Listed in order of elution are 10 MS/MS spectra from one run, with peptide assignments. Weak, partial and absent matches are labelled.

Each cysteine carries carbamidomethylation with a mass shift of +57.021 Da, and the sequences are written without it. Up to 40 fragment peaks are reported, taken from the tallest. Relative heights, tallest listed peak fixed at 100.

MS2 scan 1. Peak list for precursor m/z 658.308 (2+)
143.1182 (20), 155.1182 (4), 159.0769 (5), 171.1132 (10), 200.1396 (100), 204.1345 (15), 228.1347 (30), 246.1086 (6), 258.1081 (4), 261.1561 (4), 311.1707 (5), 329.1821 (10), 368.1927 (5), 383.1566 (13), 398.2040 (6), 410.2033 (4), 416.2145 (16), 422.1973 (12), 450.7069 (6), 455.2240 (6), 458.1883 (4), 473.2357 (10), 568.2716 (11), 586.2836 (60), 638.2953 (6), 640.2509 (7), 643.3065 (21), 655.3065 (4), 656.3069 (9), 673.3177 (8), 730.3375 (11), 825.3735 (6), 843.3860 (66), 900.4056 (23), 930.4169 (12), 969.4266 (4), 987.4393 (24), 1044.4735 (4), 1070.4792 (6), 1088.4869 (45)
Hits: unidentified

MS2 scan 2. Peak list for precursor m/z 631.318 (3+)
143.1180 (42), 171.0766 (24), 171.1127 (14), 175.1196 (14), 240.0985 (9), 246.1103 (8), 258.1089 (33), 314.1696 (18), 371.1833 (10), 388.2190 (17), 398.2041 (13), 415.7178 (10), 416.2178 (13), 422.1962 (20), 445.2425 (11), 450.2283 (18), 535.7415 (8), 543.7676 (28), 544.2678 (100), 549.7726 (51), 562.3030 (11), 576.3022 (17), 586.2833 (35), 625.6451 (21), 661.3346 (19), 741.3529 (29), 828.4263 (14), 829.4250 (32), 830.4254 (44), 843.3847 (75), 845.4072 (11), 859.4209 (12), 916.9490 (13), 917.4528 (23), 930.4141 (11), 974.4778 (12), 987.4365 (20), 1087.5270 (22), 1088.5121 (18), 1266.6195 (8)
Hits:
- RGARGEP(ox)GPSGLP(ox)GPP(ox)GER - 30%
Identified fragments:
143.1180 42 n/a
171.0766 24 n/a
171.1127 14 n/a
175.1196 14 y1
240.0985 9 n/a
246.1103 8 n/a
258.1089 33 n/a
314.1696 18 b6(2+)
371.1833 10 y7(2+)
388.2190 17 n/a
398.2041 13 n/a
415.7178 10 n/a
416.2178 13 n/a
422.1962 20 n/a
445.2425 11 n/a
450.2283 18 n/a
535.7415 8 n/a
543.7676 28 n/a
544.2678 100 n/a
549.7726 51 n/a
562.3030 11 n/a
576.3022 17 b12(2+)
586.2833 35 n/a
625.6451 21 p-17(3+)
661.3346 19 b14(2+)
741.3529 29 y7
828.4263 14 n/a
829.4250 32 n/a
830.4254 44 n/a
843.3847 75 n/a
845.4072 11 n/a
859.4209 12 b18(2+)
916.9490 13 n/a
917.4528 23 n/a
930.4141 11 n/a
974.4778 12 n/a
987.4365 20 n/a
1087.5270 22 n/a
1088.5121 18 n/a
1266.6195 8 n/a

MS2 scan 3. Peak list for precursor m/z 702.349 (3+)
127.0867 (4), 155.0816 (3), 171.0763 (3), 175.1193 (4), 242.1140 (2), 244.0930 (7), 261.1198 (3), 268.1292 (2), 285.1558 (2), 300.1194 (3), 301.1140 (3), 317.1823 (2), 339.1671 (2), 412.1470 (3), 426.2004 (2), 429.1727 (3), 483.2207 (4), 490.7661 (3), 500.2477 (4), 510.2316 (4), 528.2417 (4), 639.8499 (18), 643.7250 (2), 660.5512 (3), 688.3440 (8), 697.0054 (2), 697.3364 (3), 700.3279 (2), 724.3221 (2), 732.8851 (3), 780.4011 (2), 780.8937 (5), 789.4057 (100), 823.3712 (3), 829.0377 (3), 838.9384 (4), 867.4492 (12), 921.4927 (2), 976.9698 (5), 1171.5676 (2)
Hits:
- AGDQGVP(ox)GEP(ox)GAVGPLGPRGER - 40%
Identified fragments:
127.0867 4 int. GP-28
155.0816 3 int. GP
171.0763 3 int. P(ox)G
175.1193 4 y1
242.1140 2 int. P(ox)GA
244.0930 7 b3
261.1198 3 n/a
268.1292 2 n/a
285.1558 2 int. QGV
300.1194 3 int. P(ox)GE
301.1140 3 int. GDQ
317.1823 2 n/a
339.1671 2 n/a
412.1470 3 b5-17
426.2004 2 n/a
429.1727 3 b5
483.2207 4 n/a
490.7661 3 n/a
500.2477 4 a6
510.2316 4 b6-18
528.2417 4 b6
639.8499 18 y13(2+)
643.7250 2 n/a
660.5512 3 n/a
688.3440 8 n/a
697.0054 2 n/a
697.3364 3 n/a
700.3279 2 n/a
724.3221 2 n/a
732.8851 3 y15(2+)
780.4011 2 y16-18(2+)
780.8937 5 y16-17(2+)
789.4057 100 y16(2+)
823.3712 3 n/a
829.0377 3 n/a
838.9384 4 y17(2+)
867.4492 12 y18(2+)
921.4927 2 y9-17
976.9698 5 n/a
1171.5676 2 n/a

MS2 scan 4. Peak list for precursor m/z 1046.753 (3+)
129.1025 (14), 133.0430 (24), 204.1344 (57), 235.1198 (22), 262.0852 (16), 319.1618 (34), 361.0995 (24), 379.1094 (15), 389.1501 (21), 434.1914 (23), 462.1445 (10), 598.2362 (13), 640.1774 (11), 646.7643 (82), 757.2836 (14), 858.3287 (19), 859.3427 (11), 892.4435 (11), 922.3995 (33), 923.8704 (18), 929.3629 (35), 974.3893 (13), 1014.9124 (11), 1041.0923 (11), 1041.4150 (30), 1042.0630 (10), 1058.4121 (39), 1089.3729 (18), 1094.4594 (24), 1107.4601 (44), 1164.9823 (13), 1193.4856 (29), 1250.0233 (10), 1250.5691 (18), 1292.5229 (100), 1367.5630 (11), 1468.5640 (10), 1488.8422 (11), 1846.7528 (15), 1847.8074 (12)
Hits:
- MSCTCLGN(deam)GKGEFKCDPHEATCYDDGK - 98%
Identified fragments:
129.1025 14 y1-18
133.0430 24 immonium C(cam)
204.1344 57 y2
235.1198 22 int. PH
262.0852 16 int. CT
319.1618 34 y3
361.0995 24 b3-18
379.1094 15 b3
389.1501 21 n/a
434.1914 23 y4
462.1445 10 b4-18
598.2362 13 y10(2+)
640.1774 11 b5
646.7643 82 y11(2+)
757.2836 14 y6
858.3287 19 y7
859.3427 11 n/a
892.4435 11 n/a
922.3995 33 n/a
923.8704 18 b16(2+)
929.3629 35 y8
974.3893 13 n/a
1014.9124 11 y17(2+)
1041.0923 11 p-17(3+)
1041.4150 30 n/a
1042.0630 10 n/a
1058.4121 39 y9
1089.3729 18 n/a
1094.4594 24 n/a
1107.4601 44 y19(2+)
1164.9823 13 y20(2+)
1193.4856 29 y21(2+)
1250.0233 10 y22(2+)
1250.5691 18 n/a
1292.5229 100 y11
1367.5630 11 n/a
1468.5640 10 n/a
1488.8422 11 n/a
1846.7528 15 b16
1847.8074 12 n/a

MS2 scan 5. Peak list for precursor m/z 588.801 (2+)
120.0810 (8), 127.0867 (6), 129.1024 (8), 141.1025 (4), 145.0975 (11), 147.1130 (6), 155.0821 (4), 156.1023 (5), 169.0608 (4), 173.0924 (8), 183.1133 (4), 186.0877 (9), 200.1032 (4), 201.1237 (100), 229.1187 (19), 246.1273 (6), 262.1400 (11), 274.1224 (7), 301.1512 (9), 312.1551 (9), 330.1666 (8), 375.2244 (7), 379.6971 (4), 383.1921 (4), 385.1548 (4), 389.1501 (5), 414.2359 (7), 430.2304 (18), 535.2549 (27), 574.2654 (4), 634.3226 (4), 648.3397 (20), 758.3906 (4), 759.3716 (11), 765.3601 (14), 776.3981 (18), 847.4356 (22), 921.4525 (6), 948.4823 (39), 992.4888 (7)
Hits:
- N(deam)ITAQICIDK - 98%
Identified fragments:
120.0810 8 n/a
127.0867 6 n/a
129.1024 8 y1-18
141.1025 4 n/a
145.0975 11 int. TA-28
147.1130 6 y1
155.0821 4 int. TA-18
156.1023 5 n/a
169.0608 4 n/a
173.0924 8 int. TA
183.1133 4 n/a
186.0877 9 n/a
200.1032 4 int. AQ
201.1237 100 a2
229.1187 19 b2
246.1273 6 int. IC-28
262.1400 11 y2
274.1224 7 int. IC
301.1512 9 int. TAQ
312.1551 9 b3-18
330.1666 8 b3
375.2244 7 y3
379.6971 4 y6-18(2+)
383.1921 4 b4-18
385.1548 4 n/a
389.1501 5 int. CID
414.2359 7 int. ITAQ
430.2304 18 n/a
535.2549 27 y4
574.2654 4 n/a
634.3226 4 n/a
648.3397 20 y5
758.3906 4 y6-18
759.3716 11 y6-17
765.3601 14 n/a
776.3981 18 y6
847.4356 22 y7
921.4525 6 n/a
948.4823 39 y8
992.4888 7 n/a

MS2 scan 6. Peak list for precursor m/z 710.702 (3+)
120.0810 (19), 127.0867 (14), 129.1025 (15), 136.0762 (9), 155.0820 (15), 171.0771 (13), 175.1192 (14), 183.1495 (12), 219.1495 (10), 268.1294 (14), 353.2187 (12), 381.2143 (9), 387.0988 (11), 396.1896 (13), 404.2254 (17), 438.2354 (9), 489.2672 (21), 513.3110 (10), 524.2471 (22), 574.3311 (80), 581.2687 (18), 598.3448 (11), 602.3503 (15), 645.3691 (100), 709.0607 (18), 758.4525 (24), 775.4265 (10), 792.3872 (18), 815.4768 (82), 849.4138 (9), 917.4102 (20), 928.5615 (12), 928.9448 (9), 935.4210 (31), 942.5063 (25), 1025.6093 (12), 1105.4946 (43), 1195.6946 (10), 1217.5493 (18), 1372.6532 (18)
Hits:
- GPP(ox)GAQGPP(ox)GSP(ox)GPLGIAGLTGAR - 60%
Identified fragments:
120.0810 19 n/a
127.0867 14 a2
129.1025 15 n/a
136.0762 9 n/a
155.0820 15 b2
171.0771 13 int. P(ox)G
175.1192 14 y1
183.1495 12 n/a
219.1495 10 n/a
268.1294 14 b3
353.2187 12 n/a
381.2143 9 int. P(ox)GPL
387.0988 11 n/a
396.1896 13 b5
404.2254 17 y4
438.2354 9 int. P(ox)GPLG
489.2672 21 n/a
513.3110 10 y11(2+)
524.2471 22 b6
574.3311 80 y6
581.2687 18 b7
598.3448 11 y13(2+)
602.3503 15 n/a
645.3691 100 y7
709.0607 18 n/a
758.4525 24 y8
775.4265 10 y17(2+)
792.3872 18 n/a
815.4768 82 y9
849.4138 9 n/a
917.4102 20 b11-18
928.5615 12 y10
928.9448 9 n/a
935.4210 31 b11
942.5063 25 n/a
1025.6093 12 y11
1105.4946 43 b13
1195.6946 10 n/a
1217.5493 18 n/a
1372.6532 18 b16

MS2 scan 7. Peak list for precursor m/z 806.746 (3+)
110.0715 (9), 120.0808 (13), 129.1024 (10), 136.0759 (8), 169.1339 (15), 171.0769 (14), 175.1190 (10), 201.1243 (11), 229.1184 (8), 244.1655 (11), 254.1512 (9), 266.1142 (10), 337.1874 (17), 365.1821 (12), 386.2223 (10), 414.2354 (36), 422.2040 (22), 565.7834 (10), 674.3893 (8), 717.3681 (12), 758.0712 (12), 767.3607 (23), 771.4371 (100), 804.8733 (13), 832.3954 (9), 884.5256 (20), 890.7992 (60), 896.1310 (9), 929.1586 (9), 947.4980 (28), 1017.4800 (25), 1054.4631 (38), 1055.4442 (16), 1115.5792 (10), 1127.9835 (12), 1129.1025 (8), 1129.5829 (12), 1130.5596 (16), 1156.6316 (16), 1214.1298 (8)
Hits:
- RYPATGAN(deam)GQLMSNALPSGLELR via the M+1 peak - 90%
Identified fragments:
110.0715 9 n/a
120.0808 13 n/a
129.1024 10 n/a
136.0759 8 immonium Y
169.1339 15 n/a
171.0769 14 n/a
175.1190 10 y1
201.1243 11 n/a
229.1184 8 n/a
244.1655 11 n/a
254.1512 9 n/a
266.1142 10 n/a
337.1874 17 n/a
365.1821 12 n/a
386.2223 10 y7(2+)
414.2354 36 n/a
422.2040 22 n/a
565.7834 10 b11(2+)
674.3893 8 y6
717.3681 12 b7
758.0712 12 n/a
767.3607 23 b15(2+)
771.4371 100 y7
804.8733 13 n/a
832.3954 9 b8
884.5256 20 y8
890.7992 60 n/a
896.1310 9 n/a
929.1586 9 n/a
947.4980 28 n/a
1017.4800 25 b10
1054.4631 38 n/a
1055.4442 16 n/a
1115.5792 10 n/a
1127.9835 12 n/a
1129.1025 8 n/a
1129.5829 12 n/a
1130.5596 16 b11
1156.6316 16 y11
1214.1298 8 n/a

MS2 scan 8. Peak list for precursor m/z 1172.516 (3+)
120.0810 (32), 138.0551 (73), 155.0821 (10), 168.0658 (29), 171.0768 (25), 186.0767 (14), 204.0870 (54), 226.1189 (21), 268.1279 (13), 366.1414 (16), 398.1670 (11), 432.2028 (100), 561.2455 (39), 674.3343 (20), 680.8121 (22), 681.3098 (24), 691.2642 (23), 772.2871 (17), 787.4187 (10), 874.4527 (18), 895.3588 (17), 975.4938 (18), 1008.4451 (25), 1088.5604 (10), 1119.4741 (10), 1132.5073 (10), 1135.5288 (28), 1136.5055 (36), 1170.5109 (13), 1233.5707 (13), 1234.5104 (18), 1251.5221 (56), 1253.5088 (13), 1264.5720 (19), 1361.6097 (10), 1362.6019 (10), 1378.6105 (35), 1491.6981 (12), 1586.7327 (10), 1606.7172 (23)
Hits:
- QRCMDGFLQDPEGNCVDINECTSLLEPCR via the M+2 peak - 85%
- QRCMDGFLQDPEGN(deam)CVDINECTSLLEPCR via the M+1 peak - 15%
The extra dalton could be deamidation or an isotope peak.
Identified fragments for the first candidate:
120.0810 32 immonium F
138.0551 73 n/a
155.0821 10 n/a
168.0658 29 n/a
171.0768 25 n/a
186.0767 14 n/a
204.0870 54 n/a
226.1189 21 n/a
268.1279 13 n/a
366.1414 16 n/a
398.1670 11 int. PEGN
432.2028 100 y3
561.2455 39 y4
674.3343 20 y5
680.8121 22 y11-18(2+)
681.3098 24 y11-18(2+) isotope
691.2642 23 b5
772.2871 17 n/a
787.4187 10 y6
874.4527 18 y7
895.3588 17 b7
975.4938 18 y8
1008.4451 25 b8
1088.5604 10 n/a
1119.4741 10 b9-17
1132.5073 10 n/a
1135.5288 28 y9
1136.5055 36 b9
1170.5109 13 n/a
1233.5707 13 n/a
1234.5104 18 b10-17
1251.5221 56 b10
1253.5088 13 n/a
1264.5720 19 y10
1361.6097 10 n/a
1362.6019 10 n/a
1378.6105 35 y11
1491.6981 12 y12
1586.7327 10 n/a
1606.7172 23 y13

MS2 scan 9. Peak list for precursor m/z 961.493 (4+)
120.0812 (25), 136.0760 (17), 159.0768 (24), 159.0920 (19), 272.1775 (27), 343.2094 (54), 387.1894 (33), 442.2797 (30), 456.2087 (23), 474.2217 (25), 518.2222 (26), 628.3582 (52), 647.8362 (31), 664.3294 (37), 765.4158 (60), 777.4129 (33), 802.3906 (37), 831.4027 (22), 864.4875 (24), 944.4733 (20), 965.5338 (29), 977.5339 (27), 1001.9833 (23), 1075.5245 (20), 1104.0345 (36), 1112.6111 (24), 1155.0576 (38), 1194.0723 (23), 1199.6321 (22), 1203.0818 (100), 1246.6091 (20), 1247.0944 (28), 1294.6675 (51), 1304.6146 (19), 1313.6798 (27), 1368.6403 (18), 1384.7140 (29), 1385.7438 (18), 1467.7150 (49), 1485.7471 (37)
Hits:
- TGEAMQLHCVALGVPKPQITWETPGYSLLSTATER via the M+1 peak - 60%
Identified fragments:
120.0812 25 n/a
136.0760 17 immonium Y
159.0768 24 b2
159.0920 19 immonium W
272.1775 27 n/a
343.2094 54 n/a
387.1894 33 n/a
442.2797 30 n/a
456.2087 23 n/a
474.2217 25 n/a
518.2222 26 int. TWET
628.3582 52 n/a
647.8362 31 y12(2+)
664.3294 37 y6
765.4158 60 n/a
777.4129 33 y7
802.3906 37 n/a
831.4027 22 n/a
864.4875 24 n/a
944.4733 20 n/a
965.5338 29 n/a
977.5339 27 y9
1001.9833 23 n/a
1075.5245 20 n/a
1104.0345 36 n/a
1112.6111 24 n/a
1155.0576 38 n/a
1194.0723 23 n/a
1199.6321 22 n/a
1203.0818 100 n/a
1246.6091 20 n/a
1247.0944 28 n/a
1294.6675 51 y12
1304.6146 19 n/a
1313.6798 27 n/a
1368.6403 18 b13
1384.7140 29 n/a
1385.7438 18 n/a
1467.7150 49 b14
1485.7471 37 n/a

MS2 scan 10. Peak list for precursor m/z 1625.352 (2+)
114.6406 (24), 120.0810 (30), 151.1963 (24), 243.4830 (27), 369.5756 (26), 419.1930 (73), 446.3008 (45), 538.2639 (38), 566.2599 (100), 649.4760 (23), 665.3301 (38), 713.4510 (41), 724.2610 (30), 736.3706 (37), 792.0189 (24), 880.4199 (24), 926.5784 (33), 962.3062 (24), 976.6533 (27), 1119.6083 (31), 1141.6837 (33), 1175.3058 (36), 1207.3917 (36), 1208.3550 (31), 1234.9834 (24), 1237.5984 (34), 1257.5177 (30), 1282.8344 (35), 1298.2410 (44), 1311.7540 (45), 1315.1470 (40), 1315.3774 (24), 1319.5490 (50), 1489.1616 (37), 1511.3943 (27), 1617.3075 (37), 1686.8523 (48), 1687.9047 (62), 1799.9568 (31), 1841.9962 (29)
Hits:
- DVFGFVAGSDQLNVISCQGLSQGRPGISLVK via the M+1 peak - 85%
Identified fragments:
114.6406 24 n/a
120.0810 30 immonium F
151.1963 24 n/a
243.4830 27 n/a
369.5756 26 n/a
419.1930 73 b4
446.3008 45 y4
538.2639 38 a5
566.2599 100 b5
649.4760 23 n/a
665.3301 38 b6
713.4510 41 y7
724.2610 30 n/a
736.3706 37 b7
792.0189 24 n/a
880.4199 24 b9
926.5784 33 y9
962.3062 24 n/a
976.6533 27 n/a
1119.6083 31 n/a
1141.6837 33 y11
1175.3058 36 n/a
1207.3917 36 n/a
1208.3550 31 n/a
1234.9834 24 n/a
1237.5984 34 n/a
1257.5177 30 n/a
1282.8344 35 n/a
1298.2410 44 n/a
1311.7540 45 y13
1315.1470 40 n/a
1315.3774 24 n/a
1319.5490 50 n/a
1489.1616 37 n/a
1511.3943 27 n/a
1617.3075 37 n/a
1686.8523 48 n/a
1687.9047 62 n/a
1799.9568 31 y17
1841.9962 29 n/a

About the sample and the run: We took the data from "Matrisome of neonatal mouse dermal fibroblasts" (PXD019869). The sample material stems from Mus musculus. The study compares the protein composition of extracellular matrices deposited in vitro by neonatal mouse dermal fibroblasts from wild-type, Spag17 heterozygous and Spag17 knockout mice. Cell-derived matrices were decellularized and analysed by label-free LC-MS/MS proteomics. Conditions of this sample: material: extracellular matrix deposited by neonatal dermal fibroblasts; genotype: wild type; extract: decellularized matrix, urea solubilized, deglycosylated, Lys-C/trypsin digest. Protease: trypsin. Note that the instrument was LTQ Orbitrap Velos.